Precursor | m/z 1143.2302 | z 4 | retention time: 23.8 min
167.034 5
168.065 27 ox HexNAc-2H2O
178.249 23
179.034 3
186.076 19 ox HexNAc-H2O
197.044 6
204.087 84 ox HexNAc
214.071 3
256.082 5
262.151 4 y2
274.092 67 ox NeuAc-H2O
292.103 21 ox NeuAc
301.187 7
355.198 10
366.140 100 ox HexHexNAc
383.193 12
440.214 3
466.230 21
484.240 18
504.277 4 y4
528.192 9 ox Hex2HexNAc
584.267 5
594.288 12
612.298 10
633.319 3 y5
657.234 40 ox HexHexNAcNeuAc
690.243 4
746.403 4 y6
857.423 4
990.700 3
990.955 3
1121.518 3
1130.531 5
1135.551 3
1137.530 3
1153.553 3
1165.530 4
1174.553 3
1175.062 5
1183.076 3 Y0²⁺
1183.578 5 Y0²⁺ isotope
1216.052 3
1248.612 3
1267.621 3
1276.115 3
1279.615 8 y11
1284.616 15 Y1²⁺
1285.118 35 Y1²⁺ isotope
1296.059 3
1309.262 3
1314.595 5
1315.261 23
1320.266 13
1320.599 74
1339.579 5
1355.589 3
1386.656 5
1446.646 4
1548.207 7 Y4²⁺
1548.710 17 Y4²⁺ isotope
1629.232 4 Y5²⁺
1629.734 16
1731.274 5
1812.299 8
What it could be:
- AALAAFNAQNN[+2204.7724]GSNFQLEEISR | highly likely, 90%
Chemical formula: C185H293N37O96; Monoisotopic mass: 4568.9183 Da; Matched intensity: 56%; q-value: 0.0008; Protein: Alpha-2-HS-glycoprotein (AHSG, P02765); Location: 166-187; Taxon: Homo sapiens; Neutral mass: 4568.892 Da; Stretches of unproven order: A1-N11, G12-Q16, E19-I20, S21-R22

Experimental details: Origin (species): Homo sapiens. Sample conditions: material: blood plasma IgG; clinical group: healthy control. The digesting enzyme was trypsin. Data were collected with HCD fragmentation on Orbitrap Fusion Lumos.